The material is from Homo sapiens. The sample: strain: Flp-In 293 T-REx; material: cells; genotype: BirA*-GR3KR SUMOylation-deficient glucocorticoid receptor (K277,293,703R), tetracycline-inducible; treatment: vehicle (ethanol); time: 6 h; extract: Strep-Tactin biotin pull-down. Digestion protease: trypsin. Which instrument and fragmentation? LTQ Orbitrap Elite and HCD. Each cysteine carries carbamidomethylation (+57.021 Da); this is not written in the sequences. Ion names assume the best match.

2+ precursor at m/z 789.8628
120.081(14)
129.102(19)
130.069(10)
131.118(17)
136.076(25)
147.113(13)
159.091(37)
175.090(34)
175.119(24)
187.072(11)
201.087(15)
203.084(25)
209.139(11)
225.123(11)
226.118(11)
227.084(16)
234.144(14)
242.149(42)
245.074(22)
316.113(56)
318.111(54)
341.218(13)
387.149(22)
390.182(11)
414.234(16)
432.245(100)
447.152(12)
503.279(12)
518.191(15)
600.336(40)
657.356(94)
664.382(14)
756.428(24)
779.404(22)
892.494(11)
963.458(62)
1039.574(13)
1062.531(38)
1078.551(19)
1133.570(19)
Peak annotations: {"y1": 147.11, "b2": 242.15, "b3": 341.22, "y1-H2O": 129.10, "y3-CH4SO": 390.18, "b2-NH3": 225.12, "imm Y": 136.08}
Assignment: LQVSYEEYLCM[Oxidation]K
ID confidence: probable, 90%
PTMs: oxidation on M11
Elemental formula: C69H107N15O23S2
Mass error: +0.3 ppm
Explained intensity: 13%
Organism: Homo sapiens
Precursor neutral mass: 1577.711 Da